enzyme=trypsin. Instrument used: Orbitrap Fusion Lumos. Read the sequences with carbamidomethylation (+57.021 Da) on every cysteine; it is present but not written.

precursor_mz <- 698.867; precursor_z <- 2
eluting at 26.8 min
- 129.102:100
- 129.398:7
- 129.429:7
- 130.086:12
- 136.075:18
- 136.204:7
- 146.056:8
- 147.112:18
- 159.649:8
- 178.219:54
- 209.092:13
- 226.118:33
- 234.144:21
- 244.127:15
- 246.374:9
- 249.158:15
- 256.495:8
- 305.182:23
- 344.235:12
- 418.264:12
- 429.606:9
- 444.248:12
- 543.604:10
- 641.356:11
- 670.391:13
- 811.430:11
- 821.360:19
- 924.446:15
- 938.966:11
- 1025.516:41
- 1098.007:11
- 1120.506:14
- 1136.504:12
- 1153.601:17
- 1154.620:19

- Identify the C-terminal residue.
  Lysine, written K.

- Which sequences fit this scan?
  DKKTDYEVLASK
Reliability: 99%

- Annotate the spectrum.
  129.102 y1-18 | 1025.516 y9 | 226.118 b2-18 | 305.182 y3 | 234.144 y2 | 147.112 y1 | 136.075 Imm-Y | 1153.601 y10 | 244.127 b2 | 130.086 y1-17 | 344.235 a3 | 418.264 y4 | 641.356 y11(2+)

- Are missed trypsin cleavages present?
  The sequence shows 2: after K2 and K3.

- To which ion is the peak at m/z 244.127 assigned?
  Identity of m/z 244.127: b2 - the first 2 residues (DK), charge 1+.

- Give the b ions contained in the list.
  b2.

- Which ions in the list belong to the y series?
  y1, y2, y3, y4, y9, y10 and y11.